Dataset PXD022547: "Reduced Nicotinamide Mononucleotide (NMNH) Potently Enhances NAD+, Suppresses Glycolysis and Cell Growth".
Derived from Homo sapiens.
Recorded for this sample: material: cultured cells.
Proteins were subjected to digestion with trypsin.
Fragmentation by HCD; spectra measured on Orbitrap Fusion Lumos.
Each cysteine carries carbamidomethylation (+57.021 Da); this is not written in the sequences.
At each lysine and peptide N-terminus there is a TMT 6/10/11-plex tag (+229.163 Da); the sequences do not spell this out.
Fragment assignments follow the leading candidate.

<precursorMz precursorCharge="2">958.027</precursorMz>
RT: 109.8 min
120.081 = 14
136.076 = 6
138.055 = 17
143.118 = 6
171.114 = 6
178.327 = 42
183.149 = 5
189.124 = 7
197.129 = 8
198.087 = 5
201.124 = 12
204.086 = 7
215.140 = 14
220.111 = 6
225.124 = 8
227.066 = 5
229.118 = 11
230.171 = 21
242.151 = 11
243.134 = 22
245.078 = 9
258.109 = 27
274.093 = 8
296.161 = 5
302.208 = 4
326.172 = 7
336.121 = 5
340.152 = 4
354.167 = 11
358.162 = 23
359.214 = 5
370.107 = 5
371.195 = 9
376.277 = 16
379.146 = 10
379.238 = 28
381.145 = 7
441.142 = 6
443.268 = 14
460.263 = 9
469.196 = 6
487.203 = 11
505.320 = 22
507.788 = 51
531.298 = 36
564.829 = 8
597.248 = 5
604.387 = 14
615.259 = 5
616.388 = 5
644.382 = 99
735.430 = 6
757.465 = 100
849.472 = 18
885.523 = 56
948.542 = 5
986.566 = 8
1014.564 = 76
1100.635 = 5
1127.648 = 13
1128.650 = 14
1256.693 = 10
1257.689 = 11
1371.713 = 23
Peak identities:
* 171.114 = y2-H2O
* 189.124 = y2
* 201.124 = internal DL-CO
* 215.140 = internal EL-CO
* 225.124 = internal EL-H2O
* 227.066 = internal ED-H2O
* 229.118 = internal DL
* 230.171 = intact tag
* 242.151 = internal LQ
* 243.134 = internal EL
* 245.078 = internal ED
* 258.109 = internal QE
* 302.208 = y3
* 340.152 = internal LED-H2O
* 358.162 = internal LED
* 359.214 = b1
* 371.195 = internal LQE
* 460.263 = b2
* 487.203 = internal ELED
* 531.298 = b3
* 616.388 = a4
* 644.382 = b4
* 757.465 = b5
* 885.523 = b6
* 986.566 = a7
* 1014.564 = b7
* 1127.648 = b8
* 1128.650 = b8 M+1
* 1256.693 = b9
* 1257.689 = b9 M+1
* 1371.713 = b10
Call: ETALLQELEDLELGI, probability 99%
PTMs: only the fixed ones | Calculated mass: 1914.0400 Da | Matched intensity: 64% | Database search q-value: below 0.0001 | Organism: Homo sapiens